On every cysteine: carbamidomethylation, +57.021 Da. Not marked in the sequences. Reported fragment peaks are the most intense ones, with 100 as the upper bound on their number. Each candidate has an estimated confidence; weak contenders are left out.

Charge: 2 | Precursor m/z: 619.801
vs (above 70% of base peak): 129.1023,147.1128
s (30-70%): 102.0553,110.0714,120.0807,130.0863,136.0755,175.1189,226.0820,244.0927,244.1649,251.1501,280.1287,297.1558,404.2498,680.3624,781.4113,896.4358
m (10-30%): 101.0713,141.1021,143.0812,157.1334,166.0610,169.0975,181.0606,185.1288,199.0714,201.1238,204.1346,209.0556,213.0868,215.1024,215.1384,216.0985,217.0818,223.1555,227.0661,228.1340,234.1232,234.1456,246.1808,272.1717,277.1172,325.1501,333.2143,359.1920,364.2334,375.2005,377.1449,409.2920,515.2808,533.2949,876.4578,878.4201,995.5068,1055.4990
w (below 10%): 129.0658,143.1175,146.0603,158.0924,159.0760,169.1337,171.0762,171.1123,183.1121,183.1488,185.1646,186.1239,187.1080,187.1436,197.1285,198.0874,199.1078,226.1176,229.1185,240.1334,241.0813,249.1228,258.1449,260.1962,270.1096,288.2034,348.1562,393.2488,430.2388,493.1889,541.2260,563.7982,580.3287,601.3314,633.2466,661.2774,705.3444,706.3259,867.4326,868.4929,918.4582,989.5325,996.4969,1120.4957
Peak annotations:
129.1023,y1-18
147.1128,y1
896.4358,y8
226.0820,b2-18
244.0927,b2
781.4113,y7
102.0553,a1
120.0807,immonium F
680.3624,y6
130.0863,y1-17
404.2498,y4
333.2143,y3
533.2949,y5
878.4201,y8-18
995.5068,y9
246.1808,y2
325.1501,b3-18
515.2808,y5-18
216.0985,a2
227.0661,b2-17
541.2260,b5-18
348.1562,int(FEA)
258.1449,y5-18^2
First choice: ENVDTFEASVK
Match confidence: confident
Also possible: none found
PTMs: none; Theoretical neutral mass: 1237.5826 Da; Explained intensity: 44%; Order not shown by the fragments: E1-N2

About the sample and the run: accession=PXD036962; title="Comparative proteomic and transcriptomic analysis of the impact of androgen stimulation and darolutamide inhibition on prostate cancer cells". Organism of origin: Homo sapiens. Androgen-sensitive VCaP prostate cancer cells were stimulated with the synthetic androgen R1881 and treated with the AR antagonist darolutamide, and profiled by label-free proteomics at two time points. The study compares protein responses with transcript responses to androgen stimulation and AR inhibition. Recorded for this sample: strain: VCaP; material: prostate cancer cell line. The protein sample was treated with trypsin for digestion. Note that the data were acquired on Q Exactive Plus with HCD fragmentation.